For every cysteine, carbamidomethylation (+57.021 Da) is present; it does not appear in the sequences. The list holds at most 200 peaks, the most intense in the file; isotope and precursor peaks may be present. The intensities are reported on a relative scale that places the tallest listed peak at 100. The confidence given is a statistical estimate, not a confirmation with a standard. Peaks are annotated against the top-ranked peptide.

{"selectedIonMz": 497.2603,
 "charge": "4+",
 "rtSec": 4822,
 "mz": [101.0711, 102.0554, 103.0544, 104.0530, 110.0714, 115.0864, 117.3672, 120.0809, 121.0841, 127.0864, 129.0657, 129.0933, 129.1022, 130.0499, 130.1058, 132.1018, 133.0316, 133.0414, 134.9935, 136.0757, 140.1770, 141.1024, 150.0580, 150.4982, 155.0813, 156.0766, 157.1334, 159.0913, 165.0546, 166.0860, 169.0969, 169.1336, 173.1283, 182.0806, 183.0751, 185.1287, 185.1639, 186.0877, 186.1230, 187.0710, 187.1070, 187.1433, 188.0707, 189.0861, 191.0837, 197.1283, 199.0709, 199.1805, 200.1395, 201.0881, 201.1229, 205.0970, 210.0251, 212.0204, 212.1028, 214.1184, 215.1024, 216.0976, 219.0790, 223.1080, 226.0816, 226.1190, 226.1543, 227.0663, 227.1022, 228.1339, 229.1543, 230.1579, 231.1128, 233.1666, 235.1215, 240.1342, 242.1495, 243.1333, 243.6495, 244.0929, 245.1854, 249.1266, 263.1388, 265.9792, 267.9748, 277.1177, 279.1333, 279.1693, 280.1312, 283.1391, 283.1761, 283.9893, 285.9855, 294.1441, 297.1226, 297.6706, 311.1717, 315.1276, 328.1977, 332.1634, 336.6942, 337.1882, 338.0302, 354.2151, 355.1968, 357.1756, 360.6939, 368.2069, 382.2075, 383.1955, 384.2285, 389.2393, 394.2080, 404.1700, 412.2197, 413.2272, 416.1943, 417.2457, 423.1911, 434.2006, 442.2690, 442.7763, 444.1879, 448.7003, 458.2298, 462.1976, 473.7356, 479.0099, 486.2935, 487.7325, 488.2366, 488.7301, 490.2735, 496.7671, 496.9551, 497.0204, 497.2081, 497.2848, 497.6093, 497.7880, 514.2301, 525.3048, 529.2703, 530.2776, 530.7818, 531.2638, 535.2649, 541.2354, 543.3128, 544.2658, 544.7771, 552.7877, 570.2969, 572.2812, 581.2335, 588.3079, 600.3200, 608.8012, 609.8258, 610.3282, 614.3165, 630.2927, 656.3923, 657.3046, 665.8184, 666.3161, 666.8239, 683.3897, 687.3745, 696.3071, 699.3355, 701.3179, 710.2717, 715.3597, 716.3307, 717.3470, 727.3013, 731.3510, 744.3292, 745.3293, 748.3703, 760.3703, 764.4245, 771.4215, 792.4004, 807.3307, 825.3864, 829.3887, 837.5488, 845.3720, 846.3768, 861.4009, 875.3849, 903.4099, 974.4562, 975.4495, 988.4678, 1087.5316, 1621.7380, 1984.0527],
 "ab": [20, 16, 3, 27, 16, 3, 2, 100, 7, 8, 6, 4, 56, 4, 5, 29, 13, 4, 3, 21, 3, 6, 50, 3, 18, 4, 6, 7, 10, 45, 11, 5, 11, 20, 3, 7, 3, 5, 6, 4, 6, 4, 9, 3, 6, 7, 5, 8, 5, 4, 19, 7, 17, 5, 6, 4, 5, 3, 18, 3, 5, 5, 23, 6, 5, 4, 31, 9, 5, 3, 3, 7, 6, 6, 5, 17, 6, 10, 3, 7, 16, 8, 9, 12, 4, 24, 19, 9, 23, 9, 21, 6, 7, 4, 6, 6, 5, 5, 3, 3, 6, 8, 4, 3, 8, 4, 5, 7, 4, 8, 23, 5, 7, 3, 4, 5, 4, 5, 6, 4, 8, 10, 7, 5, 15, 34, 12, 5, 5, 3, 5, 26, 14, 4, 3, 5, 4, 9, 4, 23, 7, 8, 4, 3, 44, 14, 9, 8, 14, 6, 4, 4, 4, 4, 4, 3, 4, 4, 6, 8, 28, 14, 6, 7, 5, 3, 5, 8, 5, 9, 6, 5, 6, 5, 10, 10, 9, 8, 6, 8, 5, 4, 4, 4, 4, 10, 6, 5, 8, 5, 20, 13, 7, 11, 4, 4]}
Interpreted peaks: 543.3128 y5 | 487.7325 b9++ | 132.1018 y1 | 665.8184 b12++ | 104.0530 imm M | 412.2197 int GPKE | 974.4562 b9 | 101.0711 imm Q | 283.1761 int GPK | 102.0554 imm E | 486.2935 y4 | 544.2658 b10++ | 666.3161 b12++ 13C | 488.2366 b9++ 13C | 1087.5316 b10 | 525.3048 y5-H2O | 357.1756 int IQD | 458.2298 b4 | 657.3046 b12-NH3++ | 771.4215 y7 | 389.2393 y3 | 355.1968 int PKE | 666.8239 b12++ 13C2 | 656.3923 y6 | 187.1070 a2 | 243.1333 y2-H2O | 717.3470 b6 | 413.2272 int GPKE 13C | 903.4099 b8 | 243.6495 y4++ | 215.1024 b2 | 699.3355 b6-H2O | 337.1882 int PKE-H2O | 535.2649 b10-H2O++
Hits: {"VDKDKMDAAIQDLGPKEL": "99%"}
Theoretical neutral mass: 1985.0139 Da; Mass error: -0.9 ppm; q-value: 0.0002; From protein: TBC1 domain family member 24 (TBC1D24, Q9ULP9); Location: 10-27; Neutral mass: 1985.012 Da; Residues whose order the peaks leave open: V1-D2, K3-D4, K5-M6, D7-A8, K16-E17
Likely interfering peptide: GQRLDLPEDFHY/3 at m/z 497.24, with 182.0806 y1 | 186.0877 b2 | 570.2969 b5 | 581.2335 y4 | 710.2717 y5 | 807.3307 y6

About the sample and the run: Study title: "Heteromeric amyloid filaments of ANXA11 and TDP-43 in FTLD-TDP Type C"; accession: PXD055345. Biological source: Homo sapiens. Proteolysis: chymotrypsin. Spectra were recorded on Q Exactive Plus using HCD fragmentation.